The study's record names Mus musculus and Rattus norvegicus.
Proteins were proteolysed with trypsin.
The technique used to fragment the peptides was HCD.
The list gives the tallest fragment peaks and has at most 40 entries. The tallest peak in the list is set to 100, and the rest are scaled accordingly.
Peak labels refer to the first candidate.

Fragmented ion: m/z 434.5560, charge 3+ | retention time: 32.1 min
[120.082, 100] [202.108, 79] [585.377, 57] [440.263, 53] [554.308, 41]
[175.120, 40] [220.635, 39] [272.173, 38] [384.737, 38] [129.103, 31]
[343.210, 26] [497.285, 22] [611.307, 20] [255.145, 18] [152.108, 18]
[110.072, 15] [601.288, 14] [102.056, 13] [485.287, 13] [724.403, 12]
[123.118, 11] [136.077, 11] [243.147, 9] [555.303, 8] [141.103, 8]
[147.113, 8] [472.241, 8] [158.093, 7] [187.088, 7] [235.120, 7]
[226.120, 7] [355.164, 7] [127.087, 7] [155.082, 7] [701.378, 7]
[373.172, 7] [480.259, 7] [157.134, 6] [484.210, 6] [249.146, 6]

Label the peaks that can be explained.
- 102.06: imm(E)
- 120.08: imm(F)
- 127.09: internal-GP-CO
- 155.08: internal-GP
- 158.09: y1-NH3
- 175.12: y1
- 187.09: b3²⁺
- 220.64: y4²⁺
- 226.12: b2-H2O
- 249.15: y5²⁺
- 255.15: y2-NH3
- 272.17: y2
- 343.21: y3
- 355.16: b3-H2O
- 373.17: b3
- 440.26: y4
- 472.24: b4
- 480.26: y5-NH3
- 497.29: y5
- 554.31: y6
- 601.29: b5
- 701.38: y7

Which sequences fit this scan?
DKEVEFGGPAPR, confident

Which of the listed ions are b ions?
b3, b4 and b5.

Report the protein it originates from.
YLP motif-containing protein 1 (Ylpm1, Q9R0I7, Mus musculus), residues 1096 to 1107 (other genes whose proteins hold it: 2).

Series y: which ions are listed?
y1, y2, y3, y4, y5, y6 and y7.